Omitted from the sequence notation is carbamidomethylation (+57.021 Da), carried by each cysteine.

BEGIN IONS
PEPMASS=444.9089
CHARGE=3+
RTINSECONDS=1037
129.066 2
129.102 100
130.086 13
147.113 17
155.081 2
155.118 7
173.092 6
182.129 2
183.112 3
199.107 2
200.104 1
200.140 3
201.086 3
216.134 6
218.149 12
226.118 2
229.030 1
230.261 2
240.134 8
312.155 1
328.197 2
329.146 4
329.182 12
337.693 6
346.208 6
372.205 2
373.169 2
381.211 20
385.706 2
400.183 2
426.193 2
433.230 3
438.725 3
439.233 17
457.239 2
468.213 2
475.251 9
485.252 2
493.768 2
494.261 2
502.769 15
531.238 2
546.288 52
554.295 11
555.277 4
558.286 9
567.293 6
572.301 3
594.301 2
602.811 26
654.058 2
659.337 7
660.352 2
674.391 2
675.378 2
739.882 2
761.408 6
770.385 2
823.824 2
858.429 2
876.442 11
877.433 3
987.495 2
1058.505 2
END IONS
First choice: KPKSSENKESAK
Estimated confidence: good, 90%
Formula: C55H97N17O21 | Calculated monoisotopic mass: 1331.7045 Da | Mass error: +0.3 ppm | Explained intensity: 46% | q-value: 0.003 | From protein: Probable C-mannosyltransferase DPY19L4 (DPY19L4, Q7Z388) | Position in protein: 16-27 | Measured neutral mass: 1331.705 Da | Stretches of unproven order: P2-E6, N7-S10
Assigned peaks:
147.113,y1
218.149,y2
602.811,y11(2+)
329.182,b6(2+)
558.286,b10(2+)
129.102,y1-18
130.086,y1-17
200.140,y2-18
659.337,y6-17
594.301,y11-17(2+)
439.233,p-17(3+)

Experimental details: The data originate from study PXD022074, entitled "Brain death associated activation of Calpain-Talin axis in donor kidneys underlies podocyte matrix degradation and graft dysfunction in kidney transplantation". organism=Homo sapiens. Conditions of this sample: run type: fraction series; material: kidney cortex biopsy, pooled; fraction: gel slice 19. The sample was digested using trypsin. The peptides were measured on Q Exactive HF.